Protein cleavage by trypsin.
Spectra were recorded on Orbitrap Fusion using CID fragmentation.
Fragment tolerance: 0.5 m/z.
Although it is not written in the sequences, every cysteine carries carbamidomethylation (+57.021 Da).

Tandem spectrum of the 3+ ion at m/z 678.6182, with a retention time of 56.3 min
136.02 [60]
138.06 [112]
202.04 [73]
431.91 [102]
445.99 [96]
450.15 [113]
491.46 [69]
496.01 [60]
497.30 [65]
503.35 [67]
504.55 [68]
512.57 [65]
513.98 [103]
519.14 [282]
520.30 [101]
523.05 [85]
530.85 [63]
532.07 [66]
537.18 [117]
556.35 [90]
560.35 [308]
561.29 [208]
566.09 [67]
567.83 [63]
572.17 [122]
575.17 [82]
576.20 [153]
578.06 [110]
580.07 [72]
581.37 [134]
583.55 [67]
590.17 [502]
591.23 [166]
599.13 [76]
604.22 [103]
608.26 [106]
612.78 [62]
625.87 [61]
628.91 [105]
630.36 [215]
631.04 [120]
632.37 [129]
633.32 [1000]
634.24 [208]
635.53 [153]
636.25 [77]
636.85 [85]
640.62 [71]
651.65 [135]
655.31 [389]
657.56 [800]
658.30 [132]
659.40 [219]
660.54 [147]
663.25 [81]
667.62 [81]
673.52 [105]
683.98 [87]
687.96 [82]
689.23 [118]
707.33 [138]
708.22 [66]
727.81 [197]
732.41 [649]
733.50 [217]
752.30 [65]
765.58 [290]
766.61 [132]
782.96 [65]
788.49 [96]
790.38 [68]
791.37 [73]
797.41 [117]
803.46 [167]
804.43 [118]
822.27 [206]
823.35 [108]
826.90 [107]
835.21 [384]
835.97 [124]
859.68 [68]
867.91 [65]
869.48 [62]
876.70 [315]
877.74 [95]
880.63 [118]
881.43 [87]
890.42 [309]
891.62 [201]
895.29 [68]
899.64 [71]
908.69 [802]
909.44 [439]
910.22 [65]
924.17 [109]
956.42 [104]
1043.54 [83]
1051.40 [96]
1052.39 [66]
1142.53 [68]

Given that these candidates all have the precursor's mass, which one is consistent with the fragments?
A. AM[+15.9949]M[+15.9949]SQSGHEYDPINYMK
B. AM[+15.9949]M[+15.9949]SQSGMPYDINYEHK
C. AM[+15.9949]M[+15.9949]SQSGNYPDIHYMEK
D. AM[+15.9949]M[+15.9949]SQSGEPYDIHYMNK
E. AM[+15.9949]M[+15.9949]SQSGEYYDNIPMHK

Answer: A
Number of matched b and y ions: 15 for A, 10 for B, 9 for C, 9 for D and 9 for E.

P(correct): 0.99
Interpreted peaks:
ion	m/z
y6	765.58
y8	1043.54
y10++	655.31
y12++	727.81
y13++	791.37
y14++	835.21
y15++	908.69
b5	581.37
b8++	431.91
b11++	635.53
b14++	797.41
y4-H2O	537.18
b7-H2O	707.33
b14-H2O++	788.49
b10++ or y9-H2O++	578.06
y11++ or b12++	683.98
Y immonium	136.02
y6 13C	766.61